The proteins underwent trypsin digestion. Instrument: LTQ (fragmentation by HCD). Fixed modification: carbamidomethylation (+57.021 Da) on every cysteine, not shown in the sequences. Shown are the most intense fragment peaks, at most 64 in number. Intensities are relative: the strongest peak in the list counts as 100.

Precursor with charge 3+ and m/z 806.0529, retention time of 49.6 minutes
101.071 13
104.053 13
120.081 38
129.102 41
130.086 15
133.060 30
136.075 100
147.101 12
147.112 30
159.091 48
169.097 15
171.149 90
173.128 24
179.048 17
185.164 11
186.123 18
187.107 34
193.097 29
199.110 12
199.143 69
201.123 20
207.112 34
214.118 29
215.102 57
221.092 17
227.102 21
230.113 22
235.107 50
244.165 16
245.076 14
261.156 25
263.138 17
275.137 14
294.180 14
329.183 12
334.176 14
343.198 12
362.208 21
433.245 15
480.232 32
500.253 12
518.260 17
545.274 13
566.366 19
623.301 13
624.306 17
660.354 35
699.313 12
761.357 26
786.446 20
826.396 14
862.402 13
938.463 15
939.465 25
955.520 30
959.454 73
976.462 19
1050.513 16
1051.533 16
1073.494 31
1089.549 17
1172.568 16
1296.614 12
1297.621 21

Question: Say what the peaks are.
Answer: 136.075 (Y immonium), 171.149 (a2+), 959.454 (y8+), 199.143 (b2+), 235.107 (int. YA), 159.091 (W immonium), 129.102 (y1-H2O+), 187.107 (int. SV), 207.112 (int. YA-CO), 480.232 (y8++), 1073.494 (y9+), 147.112 (y1+), 214.118 (int. VN), 761.357 (y6+), 261.156 (y2+), 362.208 (b3+), 186.123 (int. VN-CO), 518.260 (y4+), 263.138 (int. VY), 1172.568 (y10+), 169.097 (int. SV-H2O), 130.086 (y1-NH3+), 433.245 (b4+), 334.176 (int. VYA), 826.396 (b7+), 862.402 (y7+), 104.053 (M immonium), 101.071 (Q immonium), 500.253 (y4-H2O+), 699.313 (int. PTGWQE)

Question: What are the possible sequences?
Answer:
1. VVYAYTEMTSVVNPTGWQENK	99%

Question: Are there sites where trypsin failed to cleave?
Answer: Count: 0.

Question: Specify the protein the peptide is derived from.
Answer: Pectinesterase PPME1 (PPME1, Q84WM7), residues 283 to 303 (shared; other genes: 8).

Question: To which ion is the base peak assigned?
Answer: m/z 136.075 is Y immonium: the immonium ion of tyrosine.

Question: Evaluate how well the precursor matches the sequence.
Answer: The calculated m/z equals 806.0545; accordingly, the error equals -2.0 ppm.